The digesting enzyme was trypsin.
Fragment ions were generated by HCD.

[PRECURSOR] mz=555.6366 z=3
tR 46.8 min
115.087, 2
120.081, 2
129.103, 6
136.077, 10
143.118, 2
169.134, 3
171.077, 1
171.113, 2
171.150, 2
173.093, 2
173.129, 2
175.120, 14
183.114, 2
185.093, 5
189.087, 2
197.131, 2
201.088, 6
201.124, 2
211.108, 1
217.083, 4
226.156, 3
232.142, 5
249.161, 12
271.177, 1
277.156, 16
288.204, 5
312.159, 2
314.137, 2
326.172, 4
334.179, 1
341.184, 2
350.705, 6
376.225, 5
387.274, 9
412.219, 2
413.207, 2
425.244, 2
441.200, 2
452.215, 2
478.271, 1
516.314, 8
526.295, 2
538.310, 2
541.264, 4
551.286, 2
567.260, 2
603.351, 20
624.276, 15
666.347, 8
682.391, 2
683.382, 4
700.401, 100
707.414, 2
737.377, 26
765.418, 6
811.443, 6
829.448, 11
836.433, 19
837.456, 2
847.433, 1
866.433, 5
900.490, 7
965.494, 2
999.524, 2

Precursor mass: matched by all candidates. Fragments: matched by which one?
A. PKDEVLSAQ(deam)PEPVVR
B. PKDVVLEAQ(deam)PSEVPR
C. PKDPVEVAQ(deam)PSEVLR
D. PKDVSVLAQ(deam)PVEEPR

C

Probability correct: 0.99
Fragment assignments: internal VA-CO at 143.118, internal PV-CO at 169.134, internal VA at 171.113, internal AQ(deam)-CO at 173.093, y(1) at 175.120, internal PS at 185.093, internal SE-CO at 189.087, internal PV at 197.131, internal AQ(deam) at 201.088, b(4)-NH3^2 at 211.108, internal SE at 217.083, b(2) at 226.156, y(2)-NH3 at 271.177, y(2) at 288.204, internal DPV at 312.159, internal Q(deam)PS at 314.137, internal PVE at 326.172, b(3) at 341.184, y(6)^2 at 350.705, y(3) at 387.274, internal PSEV at 413.207, internal PVEV at 425.244, internal DPVE at 441.200, y(4) at 516.314, y(5) at 603.351, b(6) at 666.347, y(6)-H2O at 682.391, y(6)-NH3 at 683.382, y(6) at 700.401, b(14)-NH3^2 at 737.377, b(7) at 765.418, y(7)-H2O at 811.443, y(7) at 829.448, y(8) at 900.490, b(9) at 965.494